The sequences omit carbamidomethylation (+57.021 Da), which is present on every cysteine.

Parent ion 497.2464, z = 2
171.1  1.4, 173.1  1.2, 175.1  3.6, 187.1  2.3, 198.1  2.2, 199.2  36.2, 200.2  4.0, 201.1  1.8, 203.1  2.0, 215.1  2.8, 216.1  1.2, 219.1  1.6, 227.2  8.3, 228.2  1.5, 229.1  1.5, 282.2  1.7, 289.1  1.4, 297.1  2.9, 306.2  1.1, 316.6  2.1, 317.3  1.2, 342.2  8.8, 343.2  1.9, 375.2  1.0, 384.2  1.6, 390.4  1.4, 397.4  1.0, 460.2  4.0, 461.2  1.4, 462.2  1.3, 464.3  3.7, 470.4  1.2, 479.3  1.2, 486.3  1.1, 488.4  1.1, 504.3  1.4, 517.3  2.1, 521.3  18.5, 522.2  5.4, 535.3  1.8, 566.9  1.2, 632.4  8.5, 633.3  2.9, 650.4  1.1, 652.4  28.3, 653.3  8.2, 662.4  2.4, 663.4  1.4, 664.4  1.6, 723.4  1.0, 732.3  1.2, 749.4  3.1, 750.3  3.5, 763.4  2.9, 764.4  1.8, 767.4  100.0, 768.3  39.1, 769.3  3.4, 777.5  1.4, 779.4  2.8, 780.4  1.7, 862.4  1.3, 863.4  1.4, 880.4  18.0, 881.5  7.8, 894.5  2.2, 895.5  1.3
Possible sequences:
* IIDMGGTMR	firm
PTMs: none
Chemical formula: C40H72N12O13S2
Calculated monoisotopic mass: 992.4783 Da
Error: -0.1 ppm
Matched peaks: 175.1 y1, 199.2 a2, 227.2 b2, 342.2 b3, 464.3 y4, 521.3 y5, 522.2 y5 M+1, 652.4 y6, 653.3 y6 M+1, 749.4 y7-18, 750.3 y7-17, 767.4 y7, 768.3 y7 M+1, 880.4 y8, 881.5 y8 M+1

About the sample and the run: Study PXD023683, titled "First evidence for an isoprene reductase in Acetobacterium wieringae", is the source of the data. The peptides come from proteins digested with trypsin. Spectra were recorded on Orbitrap Fusion Lumos using HCD fragmentation. Low-resolution MS/MS; allow 0.5 m/z on fragment masses.